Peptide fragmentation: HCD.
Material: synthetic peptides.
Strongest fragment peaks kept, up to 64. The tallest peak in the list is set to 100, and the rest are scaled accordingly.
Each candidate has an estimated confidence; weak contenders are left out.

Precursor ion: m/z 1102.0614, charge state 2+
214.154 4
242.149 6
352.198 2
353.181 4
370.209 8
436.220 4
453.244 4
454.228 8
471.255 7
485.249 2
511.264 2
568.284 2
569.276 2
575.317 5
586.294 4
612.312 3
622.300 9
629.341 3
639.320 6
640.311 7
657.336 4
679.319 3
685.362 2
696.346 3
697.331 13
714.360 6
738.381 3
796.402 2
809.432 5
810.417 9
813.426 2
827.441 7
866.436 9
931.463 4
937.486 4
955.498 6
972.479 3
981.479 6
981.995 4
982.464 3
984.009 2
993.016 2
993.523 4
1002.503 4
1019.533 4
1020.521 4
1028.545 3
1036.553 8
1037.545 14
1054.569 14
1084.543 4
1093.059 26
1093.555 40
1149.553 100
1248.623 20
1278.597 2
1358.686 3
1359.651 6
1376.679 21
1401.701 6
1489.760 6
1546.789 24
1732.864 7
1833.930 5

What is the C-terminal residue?
Glutamate, E.

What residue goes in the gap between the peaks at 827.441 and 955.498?
With a residue mass of 128.059, glutamine (Q) matches the gap of 128.057.

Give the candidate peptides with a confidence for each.
QLQTWGIQVPADQYRSLAE
How sure: 99%

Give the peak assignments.
y5+ 575.32; y6+ 738.38; y7+ 866.44; y10+ 1149.55; y11+ 1248.62; y12+ 1376.68; y13+ 1489.76; y14+ 1546.79; y15+ 1732.86; y16+ 1833.93; b2+ 242.15; b3+ 370.21; b4+ 471.26; b5+ 657.34; b6+ 714.36; b7+ 827.44; b8+ 955.50; b9+ 1054.57; b17++ 993.02; b18++ 1028.55; y12-NH3+ 1359.65; y17-H2O++ 972.48; b3-H2O+ 352.20; b3-NH3+ 353.18; b4-H2O+ 453.24; b4-NH3+ 454.23; b5-H2O+ 639.32; b5-NH3+ 640.31; b6-H2O+ 696.35; b6-NH3+ 697.33; b7-H2O+ 809.43; b7-NH3+ 810.42; b8-H2O+ 937.49; b9-H2O+ 1036.55; b9-NH3+ 1037.55; b17-H2O++ 984.01; b18-H2O++ 1019.53; a2+ 214.15; a5+ 629.34; prec-H2O++ 1093.06; prec-NH3++ 1093.56; int WGIQ 485.25; b17++ isotope 993.52

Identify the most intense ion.
The ion y10+ gives the peak at m/z 1149.553; it corresponds to the last 10 residues (PADQYRSLAE), charge 1+.

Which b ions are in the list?
b2, b3, b4, b5, b6, b7, b8, b9, b17 and b18.

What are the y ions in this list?
y5, y6, y7, y10, y11, y12, y13, y14, y15 and y16.